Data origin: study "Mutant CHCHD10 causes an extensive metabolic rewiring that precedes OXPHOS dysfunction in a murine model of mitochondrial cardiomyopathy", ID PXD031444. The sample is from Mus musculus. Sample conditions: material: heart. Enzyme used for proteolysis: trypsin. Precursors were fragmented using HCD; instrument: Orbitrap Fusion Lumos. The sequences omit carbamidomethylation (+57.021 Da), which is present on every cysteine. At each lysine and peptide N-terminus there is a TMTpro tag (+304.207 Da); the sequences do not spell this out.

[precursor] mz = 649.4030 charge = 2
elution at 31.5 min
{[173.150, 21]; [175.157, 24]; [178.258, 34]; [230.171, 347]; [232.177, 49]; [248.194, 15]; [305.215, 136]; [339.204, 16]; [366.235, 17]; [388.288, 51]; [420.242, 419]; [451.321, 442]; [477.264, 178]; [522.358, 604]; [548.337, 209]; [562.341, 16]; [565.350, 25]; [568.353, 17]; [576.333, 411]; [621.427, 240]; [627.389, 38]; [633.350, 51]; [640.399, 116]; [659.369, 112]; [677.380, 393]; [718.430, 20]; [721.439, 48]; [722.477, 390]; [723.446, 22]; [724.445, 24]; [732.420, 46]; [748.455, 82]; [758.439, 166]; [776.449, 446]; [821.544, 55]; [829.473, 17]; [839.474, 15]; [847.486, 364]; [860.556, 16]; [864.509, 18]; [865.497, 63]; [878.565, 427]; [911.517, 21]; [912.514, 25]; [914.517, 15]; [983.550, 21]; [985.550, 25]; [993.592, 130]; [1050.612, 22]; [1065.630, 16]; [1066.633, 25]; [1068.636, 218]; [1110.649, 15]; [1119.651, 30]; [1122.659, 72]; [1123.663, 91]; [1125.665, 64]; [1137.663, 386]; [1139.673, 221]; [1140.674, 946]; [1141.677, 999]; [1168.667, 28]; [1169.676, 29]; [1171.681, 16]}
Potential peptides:
1. DGVTVAK, probability 0.99
Modifications: only the fixed ones
Molecular formula: C45[13C]14H102N10[15N]4O17
Precursor mass error: +1.2 ppm
Explained intensity: 54%
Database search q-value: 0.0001
Precursor neutral mass: 1296.791 Da
Order not fixed by the main ion series: none
Annotation: 451.32 y1, 522.36 y2, 621.43 y3, 722.48 y4, 821.54 y5, 878.57 y6, 420.24 b1, 477.26 b2, 576.33 b3, 677.38 b4, 776.45 b5, 847.49 b6, 860.56 y6-H2O, 659.37 b4-H2O, 758.44 b5-H2O, 829.47 b6-H2O, 548.34 a3, 748.46 a5, 640.40 precursor-H2O²⁺, 305.22 intact tag